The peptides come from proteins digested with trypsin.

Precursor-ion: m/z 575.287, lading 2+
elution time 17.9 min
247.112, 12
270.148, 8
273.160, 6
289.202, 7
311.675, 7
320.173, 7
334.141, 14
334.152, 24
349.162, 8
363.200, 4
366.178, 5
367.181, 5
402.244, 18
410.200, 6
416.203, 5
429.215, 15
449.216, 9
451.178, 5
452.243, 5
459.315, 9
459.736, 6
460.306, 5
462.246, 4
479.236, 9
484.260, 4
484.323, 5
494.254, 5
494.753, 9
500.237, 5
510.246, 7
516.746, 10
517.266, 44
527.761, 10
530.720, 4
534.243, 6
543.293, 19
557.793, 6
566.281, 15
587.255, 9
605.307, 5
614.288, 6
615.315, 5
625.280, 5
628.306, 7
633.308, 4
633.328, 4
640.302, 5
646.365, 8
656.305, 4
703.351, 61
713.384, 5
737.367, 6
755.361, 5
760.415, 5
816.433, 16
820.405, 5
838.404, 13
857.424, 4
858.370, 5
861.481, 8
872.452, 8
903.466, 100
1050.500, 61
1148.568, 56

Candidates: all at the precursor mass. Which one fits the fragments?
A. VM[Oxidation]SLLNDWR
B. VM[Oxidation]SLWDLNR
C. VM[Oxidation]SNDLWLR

B - VM[Oxidation]SLWDLNR. b and y ion matches: 7 for A, 9 for B and 6 for C.

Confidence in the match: firm
Annotation: 402.244 is y3 | 517.266 is y4 | 703.351 is y5 | 816.433 is y6 | 903.466 is y7 | 1050.500 is y8 | 247.112 is b2 | 334.141 is b3 | 633.308 is b5 | 516.746 is y8-H2O²⁺ | 429.215 is b4-H2O | 605.307 is a5 | 566.281 is p-H2O²⁺